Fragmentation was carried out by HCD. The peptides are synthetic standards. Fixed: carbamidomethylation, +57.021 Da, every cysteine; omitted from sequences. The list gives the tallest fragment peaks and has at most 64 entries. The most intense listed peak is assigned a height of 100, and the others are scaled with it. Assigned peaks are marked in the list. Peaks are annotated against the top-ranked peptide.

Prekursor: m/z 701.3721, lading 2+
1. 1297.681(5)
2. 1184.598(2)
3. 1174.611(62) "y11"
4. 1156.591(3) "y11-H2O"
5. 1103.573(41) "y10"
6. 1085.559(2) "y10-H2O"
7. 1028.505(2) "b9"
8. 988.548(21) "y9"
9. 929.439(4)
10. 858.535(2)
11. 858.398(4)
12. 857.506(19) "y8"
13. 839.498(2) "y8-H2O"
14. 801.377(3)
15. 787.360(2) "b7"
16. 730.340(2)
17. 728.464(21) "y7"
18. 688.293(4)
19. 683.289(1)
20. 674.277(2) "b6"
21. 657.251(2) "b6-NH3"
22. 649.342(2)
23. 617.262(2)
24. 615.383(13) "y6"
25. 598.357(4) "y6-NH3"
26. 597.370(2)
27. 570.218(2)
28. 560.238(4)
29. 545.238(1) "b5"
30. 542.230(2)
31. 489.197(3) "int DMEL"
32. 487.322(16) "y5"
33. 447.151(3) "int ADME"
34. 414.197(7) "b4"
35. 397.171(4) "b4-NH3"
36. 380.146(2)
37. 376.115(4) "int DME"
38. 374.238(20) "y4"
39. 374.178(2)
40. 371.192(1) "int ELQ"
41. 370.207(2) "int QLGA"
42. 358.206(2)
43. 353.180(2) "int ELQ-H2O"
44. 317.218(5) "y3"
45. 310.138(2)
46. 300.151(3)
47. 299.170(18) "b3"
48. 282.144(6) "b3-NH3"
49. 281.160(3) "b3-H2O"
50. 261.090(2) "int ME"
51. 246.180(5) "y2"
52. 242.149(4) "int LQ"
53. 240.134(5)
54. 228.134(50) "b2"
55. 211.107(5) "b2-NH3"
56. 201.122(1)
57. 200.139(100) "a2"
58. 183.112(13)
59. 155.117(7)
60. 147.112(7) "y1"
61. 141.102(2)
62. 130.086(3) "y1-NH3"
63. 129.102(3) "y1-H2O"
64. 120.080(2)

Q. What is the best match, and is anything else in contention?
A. NLADMELQLGAVK
Estimated probability: 99%

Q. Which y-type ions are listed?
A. y1, y2, y3, y4, y5, y6, y7, y8, y9, y10 and y11.